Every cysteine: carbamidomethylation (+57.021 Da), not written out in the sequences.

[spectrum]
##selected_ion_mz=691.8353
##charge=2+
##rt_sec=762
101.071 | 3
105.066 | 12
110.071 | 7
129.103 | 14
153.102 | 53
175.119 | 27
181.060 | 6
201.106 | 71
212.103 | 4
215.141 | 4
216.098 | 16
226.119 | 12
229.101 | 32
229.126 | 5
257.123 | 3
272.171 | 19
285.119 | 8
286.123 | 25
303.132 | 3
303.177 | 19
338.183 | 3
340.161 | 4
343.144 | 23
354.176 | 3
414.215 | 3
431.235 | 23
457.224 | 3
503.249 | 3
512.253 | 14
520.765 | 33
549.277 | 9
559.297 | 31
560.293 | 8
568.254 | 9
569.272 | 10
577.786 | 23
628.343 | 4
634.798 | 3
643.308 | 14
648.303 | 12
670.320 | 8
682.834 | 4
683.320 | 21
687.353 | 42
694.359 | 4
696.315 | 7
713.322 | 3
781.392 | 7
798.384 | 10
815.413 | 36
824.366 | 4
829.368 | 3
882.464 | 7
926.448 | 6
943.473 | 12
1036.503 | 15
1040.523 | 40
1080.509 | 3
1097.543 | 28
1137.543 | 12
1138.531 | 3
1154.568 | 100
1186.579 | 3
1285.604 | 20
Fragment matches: 175.119 (y1); 303.177 (y2); 431.235 (y3); 559.297 (y4); 687.353 (y5); 815.413 (y6); 943.473 (y7); 1040.523 (y8); 520.765 (y8(2+)); 1097.543 (y9); 549.277 (y9(2+)); 1154.568 (y10); 577.786 (y10(2+)); 1285.604 (y11); 643.308 (y11(2+)); 229.101 (b2); 286.123 (b3); 343.144 (b4); 568.254 (b6); 696.315 (b7); 824.366 (b8); 414.215 (y3-NH3); 670.320 (y5-NH3); 798.384 (y6-NH3); 926.448 (y7-NH3); 512.253 (y8-NH3(2+)); 1137.543 (y10-NH3); 569.272 (y10-NH3(2+)); 634.798 (y11-NH3(2+)); 201.106 (a2); 682.834 (parent-H2O(2+)); 683.320 (parent-NH3(2+)); 212.103 (GGP internal); 226.119 (PQ internal); 257.123 (QQ internal); 340.161 (GGPQ internal); 354.176 (PQQ internal); 101.071 (immonium Q)
Suggested sequence: PMGGPQQQQQQR
Probability correct: 99%
Mods: none; Mass error: +2.9 ppm; Bonds covered: 11 of 11; Observed mass: 1381.656 Da

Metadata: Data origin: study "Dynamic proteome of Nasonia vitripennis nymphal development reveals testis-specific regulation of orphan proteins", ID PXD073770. The sample was sourced from Nasonia vitripennis. Protease for the digest: trypsin. Measurements were performed with Q Exactive HF as the instrument.